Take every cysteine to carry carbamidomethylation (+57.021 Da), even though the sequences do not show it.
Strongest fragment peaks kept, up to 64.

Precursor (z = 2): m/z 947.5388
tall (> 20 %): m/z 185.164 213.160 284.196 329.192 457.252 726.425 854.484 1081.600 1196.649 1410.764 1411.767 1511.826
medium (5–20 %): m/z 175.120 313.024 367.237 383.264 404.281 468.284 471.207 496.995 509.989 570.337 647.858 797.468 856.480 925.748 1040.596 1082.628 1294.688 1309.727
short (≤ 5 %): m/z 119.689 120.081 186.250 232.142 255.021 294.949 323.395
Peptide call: VIAVTTIDNIGAGVIQPGR
Certainty: near certain
Competing matches: n/a
Modified residues: none
Intensity explained: 83%
Bond coverage: 15 of 18
Protein: DNA-directed RNA polymerase II subunit RPB7 (POLR2G, P62487)
Location: 45-63
Taxon: Homo sapiens
Explained peaks: 175.120 (y1 +R), 232.142 (y2 +G), 329.192 (y3 +P), 457.252 (y4 +Q), 570.337 (y5 +I), 726.425 (y7 +GV), 797.468 (y8 +A), 854.484 (y9 +G), 1081.600 (y11 +NI), 1196.649 (y12 +D), 1309.727 (y13 +I), 1410.764 (y14 +T), 1511.826 (y15 +T), 213.160 (b2 +VI), 284.196 (b3 +A), 383.264 (b4 +V), 1040.596 (b10), 185.164 (a2), 1411.767 (y14 isotope)

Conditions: Sample species: Homo sapiens. Fragmentation was carried out by HCD.